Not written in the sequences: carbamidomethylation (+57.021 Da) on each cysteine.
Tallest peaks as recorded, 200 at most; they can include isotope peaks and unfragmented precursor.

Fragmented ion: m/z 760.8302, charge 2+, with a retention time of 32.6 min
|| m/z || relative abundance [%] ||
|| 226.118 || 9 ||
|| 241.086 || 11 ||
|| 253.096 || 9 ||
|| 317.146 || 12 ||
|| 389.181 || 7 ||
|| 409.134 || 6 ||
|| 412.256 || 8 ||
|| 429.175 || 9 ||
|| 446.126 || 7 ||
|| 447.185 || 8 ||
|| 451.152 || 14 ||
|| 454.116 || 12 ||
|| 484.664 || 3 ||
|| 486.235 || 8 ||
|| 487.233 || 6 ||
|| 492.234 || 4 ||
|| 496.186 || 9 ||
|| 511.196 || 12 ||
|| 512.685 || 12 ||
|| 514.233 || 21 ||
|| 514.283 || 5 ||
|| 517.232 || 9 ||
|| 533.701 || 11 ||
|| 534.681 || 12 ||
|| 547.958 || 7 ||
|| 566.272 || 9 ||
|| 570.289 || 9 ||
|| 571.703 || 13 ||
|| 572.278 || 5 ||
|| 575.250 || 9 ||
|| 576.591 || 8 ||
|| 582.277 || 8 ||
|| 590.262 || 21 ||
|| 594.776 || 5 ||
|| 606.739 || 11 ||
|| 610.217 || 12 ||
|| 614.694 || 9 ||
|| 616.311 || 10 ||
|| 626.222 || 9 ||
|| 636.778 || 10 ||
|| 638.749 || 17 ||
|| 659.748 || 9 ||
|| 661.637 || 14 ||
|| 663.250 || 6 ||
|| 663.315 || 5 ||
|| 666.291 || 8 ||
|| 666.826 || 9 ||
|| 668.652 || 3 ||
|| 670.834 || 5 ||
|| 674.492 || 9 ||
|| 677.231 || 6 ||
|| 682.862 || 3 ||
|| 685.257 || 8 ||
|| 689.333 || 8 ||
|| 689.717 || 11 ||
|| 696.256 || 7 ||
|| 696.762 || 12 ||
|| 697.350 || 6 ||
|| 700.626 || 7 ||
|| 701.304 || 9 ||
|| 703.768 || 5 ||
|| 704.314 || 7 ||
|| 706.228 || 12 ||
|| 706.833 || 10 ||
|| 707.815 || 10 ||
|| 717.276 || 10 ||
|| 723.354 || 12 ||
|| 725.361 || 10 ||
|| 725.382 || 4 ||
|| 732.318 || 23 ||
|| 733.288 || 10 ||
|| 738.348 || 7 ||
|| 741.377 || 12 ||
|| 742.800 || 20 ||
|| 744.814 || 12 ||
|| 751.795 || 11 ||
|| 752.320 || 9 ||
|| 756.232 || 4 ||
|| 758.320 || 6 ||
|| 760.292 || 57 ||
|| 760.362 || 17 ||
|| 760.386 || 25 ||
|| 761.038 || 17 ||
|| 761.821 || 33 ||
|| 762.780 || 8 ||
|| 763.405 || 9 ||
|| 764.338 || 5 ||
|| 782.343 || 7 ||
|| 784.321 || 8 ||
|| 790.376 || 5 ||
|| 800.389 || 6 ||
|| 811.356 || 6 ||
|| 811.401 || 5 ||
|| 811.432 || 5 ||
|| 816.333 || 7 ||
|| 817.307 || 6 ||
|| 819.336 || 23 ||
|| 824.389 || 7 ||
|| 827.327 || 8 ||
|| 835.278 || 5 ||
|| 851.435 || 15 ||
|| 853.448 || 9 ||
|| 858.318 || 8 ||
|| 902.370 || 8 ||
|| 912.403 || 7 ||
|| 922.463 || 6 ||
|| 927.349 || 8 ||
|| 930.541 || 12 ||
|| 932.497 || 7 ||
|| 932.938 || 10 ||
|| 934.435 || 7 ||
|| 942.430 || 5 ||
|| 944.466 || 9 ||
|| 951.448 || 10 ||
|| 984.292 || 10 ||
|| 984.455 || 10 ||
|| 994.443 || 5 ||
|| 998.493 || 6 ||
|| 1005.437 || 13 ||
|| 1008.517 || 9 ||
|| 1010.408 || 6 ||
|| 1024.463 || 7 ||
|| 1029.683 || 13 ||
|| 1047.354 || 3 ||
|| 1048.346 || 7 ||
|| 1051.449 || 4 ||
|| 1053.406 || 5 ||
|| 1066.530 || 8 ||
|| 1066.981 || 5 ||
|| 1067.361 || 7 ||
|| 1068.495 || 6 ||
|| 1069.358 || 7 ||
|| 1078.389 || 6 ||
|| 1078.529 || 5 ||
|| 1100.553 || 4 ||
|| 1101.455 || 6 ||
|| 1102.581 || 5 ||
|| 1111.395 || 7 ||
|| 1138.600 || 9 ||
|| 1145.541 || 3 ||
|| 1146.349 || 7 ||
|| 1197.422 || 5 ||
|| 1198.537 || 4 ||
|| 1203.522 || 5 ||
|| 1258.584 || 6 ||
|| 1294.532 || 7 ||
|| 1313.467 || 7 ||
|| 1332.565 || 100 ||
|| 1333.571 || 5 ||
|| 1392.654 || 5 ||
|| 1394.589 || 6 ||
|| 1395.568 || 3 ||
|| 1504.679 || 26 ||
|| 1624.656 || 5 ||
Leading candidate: TSPTEWSCCPAPK (strong)
Modified residues: only the fixed ones
Calculated mass: 1519.6436 Da
Annotated peaks:
412.26 → y4
572.28 → y5
732.32 → y6
819.34 → y7
1005.44 → y8
1332.57 → y11
701.30 → y12-H2O++
752.32 → prec-NH3++
1333.57 → y11 isotope

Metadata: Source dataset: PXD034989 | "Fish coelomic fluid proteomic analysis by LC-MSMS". The proteins had been digested by trypsin. The peptides were measured on timsTOF Pro.